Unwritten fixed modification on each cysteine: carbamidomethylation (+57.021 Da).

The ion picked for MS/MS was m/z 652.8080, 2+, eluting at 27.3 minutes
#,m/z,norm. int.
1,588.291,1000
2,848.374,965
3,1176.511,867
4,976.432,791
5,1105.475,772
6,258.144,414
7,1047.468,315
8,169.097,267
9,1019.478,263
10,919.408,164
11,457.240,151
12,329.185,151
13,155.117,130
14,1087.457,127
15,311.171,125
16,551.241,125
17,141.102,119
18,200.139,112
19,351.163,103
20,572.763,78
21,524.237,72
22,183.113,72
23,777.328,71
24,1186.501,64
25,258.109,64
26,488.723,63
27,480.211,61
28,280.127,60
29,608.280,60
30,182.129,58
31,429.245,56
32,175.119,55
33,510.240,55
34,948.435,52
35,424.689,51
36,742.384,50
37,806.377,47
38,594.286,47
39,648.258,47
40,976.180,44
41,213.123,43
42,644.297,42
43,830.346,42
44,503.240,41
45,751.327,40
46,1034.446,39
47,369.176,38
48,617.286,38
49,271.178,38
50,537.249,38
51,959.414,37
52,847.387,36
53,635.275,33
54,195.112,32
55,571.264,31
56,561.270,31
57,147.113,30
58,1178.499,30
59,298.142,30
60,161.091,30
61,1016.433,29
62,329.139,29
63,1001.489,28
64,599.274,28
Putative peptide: KAEGAPAEAEAPAA + a sodium ion in place of a proton (+21.982 Da) (site open) [highly likely]
Protein match: Large ribosomal subunit protein uL10 (rplJ, Q1LI18); Residues: 160-173; Organism: Cupriavidus metallidurans; Measured neutral mass: 1303.601 Da
Assigned peaks:
- y2, 161.091
- y3, 258.144
- y5, 480.211
- y6, 551.241
- y8, 751.327
- y9, 848.374
- y10, 919.408
- y12, 1105.475
- y13, 1176.511
- b2, 200.139
- b3, 329.185
- b5, 457.240
- b10, 976.432
- b10²⁺, 488.723
- b11, 1047.468
- b11²⁺, 524.237
- b12²⁺, 572.763
- b13²⁺, 608.280
- y12-H2O, 1087.457
- b2-H2O, 182.129
- b2-NH3, 183.113
- b3-H2O, 311.171
- b4-NH3, 369.176
- b10-NH3, 959.414
- b13-H2O²⁺, 599.274
- a5, 429.245
- a10, 948.435
- a11, 1019.478
- precursor-NH3²⁺, 644.297
- internal AP-CO, 141.102
- internal AP, 169.097
- internal AEG, 258.109
- internal PAE-H2O, 280.127
- internal PAE, 298.142

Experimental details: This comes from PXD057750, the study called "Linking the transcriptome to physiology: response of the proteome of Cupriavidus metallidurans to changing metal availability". The biological material was derived from Cupriavidus metallidurans CH34. Conditions of this sample: medium: Tris-buffered mineral salt medium with sodium gluconate. Digestion of the proteins employed trypsin. Mass spectrometer: Orbitrap Exploris 480. Fragmentation method: HCD.